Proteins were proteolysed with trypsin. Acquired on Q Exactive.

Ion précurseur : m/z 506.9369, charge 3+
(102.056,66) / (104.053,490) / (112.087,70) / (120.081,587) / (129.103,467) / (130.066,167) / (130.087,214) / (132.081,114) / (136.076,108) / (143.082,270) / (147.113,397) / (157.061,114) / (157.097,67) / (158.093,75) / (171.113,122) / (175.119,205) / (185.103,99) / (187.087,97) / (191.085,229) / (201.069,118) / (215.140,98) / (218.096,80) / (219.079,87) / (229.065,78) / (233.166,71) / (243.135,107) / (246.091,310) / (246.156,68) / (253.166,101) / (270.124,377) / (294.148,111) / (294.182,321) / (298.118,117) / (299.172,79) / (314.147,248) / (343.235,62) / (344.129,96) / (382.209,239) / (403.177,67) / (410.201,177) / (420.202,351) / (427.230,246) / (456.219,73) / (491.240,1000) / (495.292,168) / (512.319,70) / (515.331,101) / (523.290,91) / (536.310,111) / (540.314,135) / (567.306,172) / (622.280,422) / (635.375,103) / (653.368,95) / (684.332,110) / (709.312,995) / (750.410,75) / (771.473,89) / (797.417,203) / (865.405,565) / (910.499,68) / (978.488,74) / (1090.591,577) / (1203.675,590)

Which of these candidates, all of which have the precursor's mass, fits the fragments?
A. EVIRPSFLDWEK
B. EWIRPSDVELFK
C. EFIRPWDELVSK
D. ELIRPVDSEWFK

Answer: B, EWIRPSDVELFK.

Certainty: very high
Ions assigned: 102.056 = a1 | 112.087 = imm(R-NH3) | 120.081 = imm(F) | 129.103 = y1-H2O | 130.087 = y1-NH3 | 147.113 = y1 | 294.182 = y2 | 298.118 = b2-H2O | 456.219 = internal-RPSD | 536.310 = y4 | 567.306 = b4-H2O | 635.375 = y5 | 750.410 = y6 | 1090.591 = y9 | 1203.675 = y10